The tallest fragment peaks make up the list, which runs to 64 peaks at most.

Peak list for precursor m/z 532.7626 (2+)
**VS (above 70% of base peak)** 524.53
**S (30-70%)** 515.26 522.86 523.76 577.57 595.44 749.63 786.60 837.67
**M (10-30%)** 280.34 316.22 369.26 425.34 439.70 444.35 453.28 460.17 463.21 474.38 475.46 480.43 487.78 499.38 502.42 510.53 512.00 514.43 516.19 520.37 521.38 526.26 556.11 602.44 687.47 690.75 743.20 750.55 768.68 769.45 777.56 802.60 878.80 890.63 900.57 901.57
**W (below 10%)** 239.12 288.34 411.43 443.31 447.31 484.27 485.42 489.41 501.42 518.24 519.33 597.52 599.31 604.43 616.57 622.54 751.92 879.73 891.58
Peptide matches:
  DAEFQWIR | high, 99%
Molecular formula: C49H69N13O14
Backbone bonds with an ion: 5 of 7
Measured neutral mass: 1063.511 Da
Peaks accounted for:
- 288.34: y2 or a3
- 316.22: b3
- 463.21: b4
- 474.38: y3
- 475.46: y3 13C
- 523.76: precursor-18^2
- 602.44: y4
- 749.63: y5
- 750.55: y5 13C
- 777.56: b6
- 890.63: b7
- 891.58: b7 13C

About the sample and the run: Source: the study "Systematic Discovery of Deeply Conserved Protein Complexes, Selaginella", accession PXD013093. The material is from Selaginella moellendorffii. Native extract in Tris/NaCl/NP40 buffer; SEC or triple-column ion exchange (PolyWax, PolyWax, PolyCAT) HPLC fractionation; SP3 or ultrafiltration buffer exchange, reduction/alkylation, trypsin digest, C18 desalting; 75 min data-dependent LC-MS/MS on Orbitrap Fusion/Lumos. Conditions of this sample: run type: fraction series; material: green tissue; extract: native protein extract, size exclusion chromatography; fraction: SEC fraction 05. The proteins underwent trypsin digestion. Tandem mass spectra were obtained on Orbitrap Fusion Lumos. Low-resolution MS/MS; allow 0.5 m/z on fragment masses.